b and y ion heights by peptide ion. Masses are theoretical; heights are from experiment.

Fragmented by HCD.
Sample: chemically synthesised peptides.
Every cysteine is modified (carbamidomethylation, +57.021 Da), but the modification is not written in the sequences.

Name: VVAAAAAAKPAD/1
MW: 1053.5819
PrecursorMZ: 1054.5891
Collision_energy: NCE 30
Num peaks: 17
199.144 4 b_2
270.181 12 b_3
302.135 17 y_3
341.218 24 b_4
412.255 42 b_5
430.230 37 y_4
483.293 76 b_6
501.267 15 y_5
554.330 100 b_7
572.304 13 y_6
625.367 50 b_8
643.341 5 y_7
714.378 3 y_8
753.462 10 b_9
850.515 5 b_10
856.452 4 y_10
921.552 5 b_11

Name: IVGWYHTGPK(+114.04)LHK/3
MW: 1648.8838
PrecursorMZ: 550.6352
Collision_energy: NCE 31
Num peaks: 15
147.113 9 y_1
213.160 15 b_2
284.172 7 y_2
397.256 4 y_3
516.291 14 y_8(2+)
597.823 13 y_9(2+)
690.862 6 y_10(2+)
719.373 100 y_11(2+)
736.446 3 y_5
768.907 39 y_12(2+)
793.468 16 y_6
894.516 15 y_7
1031.574 9 y_8
1194.638 2 y_9
1253.643 2 b_10

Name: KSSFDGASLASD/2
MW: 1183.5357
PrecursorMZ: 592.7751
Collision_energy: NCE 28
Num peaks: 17
134.045 17 y_1
216.134 1 b_2
221.077 100 y_2
292.114 16 y_3
390.680 3 b_8(2+)
405.198 2 y_4
447.222 8 b_9(2+)
450.235 1 b_4
482.740 10 b_10(2+)
492.230 3 y_5
526.256 9 b_11(2+)
565.262 7 b_5
693.320 14 b_7
780.352 34 b_8
893.436 55 b_9
964.473 73 b_10
1051.505 4 b_11

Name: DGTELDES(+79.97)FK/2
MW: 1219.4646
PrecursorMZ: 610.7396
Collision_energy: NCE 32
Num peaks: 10
147.113 68 y_1
173.056 53 b_2
274.103 73 b_3
294.181 49 y_2
403.146 23 b_4
461.180 28 y_3
590.222 24 y_4
705.249 82 y_5
818.333 100 y_6
947.376 26 y_7

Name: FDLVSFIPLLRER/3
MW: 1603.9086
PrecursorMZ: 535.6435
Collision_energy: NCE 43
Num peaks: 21
175.119 49 y_1
230.635 1 y_3(2+)
263.103 100 b_2
287.177 1 y_4(2+)
304.162 13 y_2
343.719 3 y_5(2+)
376.187 9 b_3
392.245 73 y_6(2+)
448.787 13 y_7(2+)
460.263 3 y_3
522.322 5 y_8(2+)
565.838 17 y_9(2+)
573.347 5 y_4
615.372 8 y_10(2+)
671.914 3 y_11(2+)
686.431 7 y_5
729.427 1 y_12(2+)
783.484 70 y_6
896.568 7 y_7
1043.636 3 y_8
1130.668 6 y_9

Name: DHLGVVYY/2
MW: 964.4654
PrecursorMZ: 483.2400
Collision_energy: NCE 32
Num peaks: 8
182.081 78 y_1
253.093 44 b_2
345.145 29 y_2
366.177 34 b_3
423.199 51 b_4
522.267 100 b_5
621.336 68 b_6
784.399 8 b_7

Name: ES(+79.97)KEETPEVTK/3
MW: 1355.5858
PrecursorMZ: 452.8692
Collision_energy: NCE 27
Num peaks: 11
147.113 8 y_1
248.160 12 y_2
287.166 78 y_5(2+)
337.690 5 y_6(2+)
347.229 17 y_3
392.642 3 b_6(2+)
476.271 18 y_4
573.324 100 y_5
674.372 6 y_6
803.415 1 y_7
932.457 1 y_8

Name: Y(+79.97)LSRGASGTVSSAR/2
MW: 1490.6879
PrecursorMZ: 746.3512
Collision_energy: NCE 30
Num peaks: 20
175.119 68 y_1
246.156 9 y_2
333.188 11 y_3
357.121 7 b_2
420.220 34 y_4
519.289 10 y_5
524.778 19 y_11(2+)
568.294 61 y_12(2+)
600.254 36 b_4
620.336 6 y_6
624.836 8 y_13(2+)
657.276 8 b_5
677.358 23 y_7
764.390 54 y_8
815.345 7 b_7
835.427 26 y_9
892.448 100 y_10
973.414 7 b_9
1072.482 9 b_10
1317.583 9 b_13